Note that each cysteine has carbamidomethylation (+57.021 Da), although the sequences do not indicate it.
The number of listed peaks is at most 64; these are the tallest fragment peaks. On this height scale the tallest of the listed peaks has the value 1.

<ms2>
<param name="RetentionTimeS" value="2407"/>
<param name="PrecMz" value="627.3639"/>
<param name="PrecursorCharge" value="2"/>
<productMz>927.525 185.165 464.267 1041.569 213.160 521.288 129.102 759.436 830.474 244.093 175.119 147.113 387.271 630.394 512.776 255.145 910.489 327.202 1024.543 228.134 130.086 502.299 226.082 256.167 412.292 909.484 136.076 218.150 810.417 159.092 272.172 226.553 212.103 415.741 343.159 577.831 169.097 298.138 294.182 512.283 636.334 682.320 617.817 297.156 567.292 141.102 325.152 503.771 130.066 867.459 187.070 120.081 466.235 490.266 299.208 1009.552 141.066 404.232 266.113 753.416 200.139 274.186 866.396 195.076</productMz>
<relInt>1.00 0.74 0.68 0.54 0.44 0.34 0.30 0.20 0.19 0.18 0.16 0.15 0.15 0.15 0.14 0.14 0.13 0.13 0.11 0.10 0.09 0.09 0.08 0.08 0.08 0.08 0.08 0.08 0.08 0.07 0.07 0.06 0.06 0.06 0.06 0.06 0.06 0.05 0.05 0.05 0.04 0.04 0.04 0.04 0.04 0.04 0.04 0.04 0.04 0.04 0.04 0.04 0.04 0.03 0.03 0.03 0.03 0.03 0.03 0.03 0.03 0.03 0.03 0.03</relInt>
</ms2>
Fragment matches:
y1 +R 175.119
y2 +V 274.186
y3 +L 387.271
y4 +D 502.299
y5 +K 630.394
y6 +E 759.436
y7 +A 830.474
y7++ 415.741
y8 +P 927.525
y8++ 464.267
y9 +N 1041.569
y9++ 521.288
y10++ +I 577.831
b2 +VI 213.160
b3 +N 327.202
b8 867.459
y9-NH3 1024.543
y9-H2O++ 512.283
y9-NH3++ 512.776
a2 185.165
a3 299.208
int. PA-CO 141.102
int. PA 169.097
int. IN-CO 200.139
int. NP 212.103
int. IN 228.134
int. PAE 298.138
Peptide: VINPAEKDLVR
Certainty: 0.99
PTMs: none
Elemental formula: C55H96N16O17
Monoisotopic mass: 1252.7139 Da
Precursor mass error: -0.5 ppm
Matched intensity: 69%
Cleavages seen: 10 of 10
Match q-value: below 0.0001
From protein: Theronine dehydrogenase-like Zn-dependent dehydrogenase (Ferpe_1637, H9UDV2)
Protein positions: 224-234
Precursor neutral mass: 1252.713 Da
Cleavage: one end was not made by the enzyme

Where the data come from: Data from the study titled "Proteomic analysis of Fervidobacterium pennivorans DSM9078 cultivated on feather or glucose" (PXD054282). Organism: Fervidobacterium pennivorans DSM 9078. Recorded for this sample: strain: DSM 9078; genome: CP003260. The proteins underwent trypsin digestion. Instrument: Orbitrap Exploris 480.